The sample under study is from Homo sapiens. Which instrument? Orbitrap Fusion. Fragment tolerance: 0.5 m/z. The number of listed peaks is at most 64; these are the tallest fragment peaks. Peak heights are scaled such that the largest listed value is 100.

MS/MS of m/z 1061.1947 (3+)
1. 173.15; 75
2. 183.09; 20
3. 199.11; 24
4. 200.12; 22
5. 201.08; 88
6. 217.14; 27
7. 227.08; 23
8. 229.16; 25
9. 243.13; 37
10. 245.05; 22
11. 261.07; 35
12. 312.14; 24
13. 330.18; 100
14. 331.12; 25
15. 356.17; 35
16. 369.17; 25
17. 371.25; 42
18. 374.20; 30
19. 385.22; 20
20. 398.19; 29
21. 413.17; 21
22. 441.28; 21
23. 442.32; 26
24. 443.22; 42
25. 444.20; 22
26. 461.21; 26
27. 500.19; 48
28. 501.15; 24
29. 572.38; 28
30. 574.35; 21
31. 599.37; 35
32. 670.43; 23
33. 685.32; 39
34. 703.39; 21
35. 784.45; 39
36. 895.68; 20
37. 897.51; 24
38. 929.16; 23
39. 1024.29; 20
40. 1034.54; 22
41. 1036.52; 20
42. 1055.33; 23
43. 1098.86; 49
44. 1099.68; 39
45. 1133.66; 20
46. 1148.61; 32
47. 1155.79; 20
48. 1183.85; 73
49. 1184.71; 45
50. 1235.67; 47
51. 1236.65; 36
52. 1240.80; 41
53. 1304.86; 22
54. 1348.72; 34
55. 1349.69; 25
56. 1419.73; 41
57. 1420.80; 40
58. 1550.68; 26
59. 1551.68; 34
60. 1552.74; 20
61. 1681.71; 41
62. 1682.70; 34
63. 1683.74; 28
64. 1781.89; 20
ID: SLEMLELGLSEAQVMMALSNHLNAVESEK(+8)
How sure: high
Formula: C128[13C]6H225N33[15N]2O47S3
Calculated mass: 3180.5596 Da
Error: +0.8 ppm
Explained intensity: 57%
Bond coverage: 20 of 28
From protein: Kinesin light chain 1 (KLC1, Q07866)
Residues: 75-103
Fragment matches: a2 at 173.15; b2-H2O at 183.09; b2 at 201.08; b3-H2O at 312.14; b3 at 330.18; y3 at 371.25; b4-H2O at 443.22; b4 at 461.21; y4 at 500.19; b5 at 574.35; y5 at 599.37; y6 at 670.43; b6-H2O at 685.32; b6 at 703.39; y7 at 784.45; y8 at 897.51; y9 at 1034.54; y20++ at 1098.86; y10 at 1148.61; y22++ at 1183.85; y11 at 1235.67; y11 13C at 1236.65; y24++ at 1304.86; y12 at 1348.72; y12 13C at 1349.69; y13 at 1419.73; y13 13C at 1420.80; y14 at 1550.68; y15 at 1681.71; y15 13C at 1682.70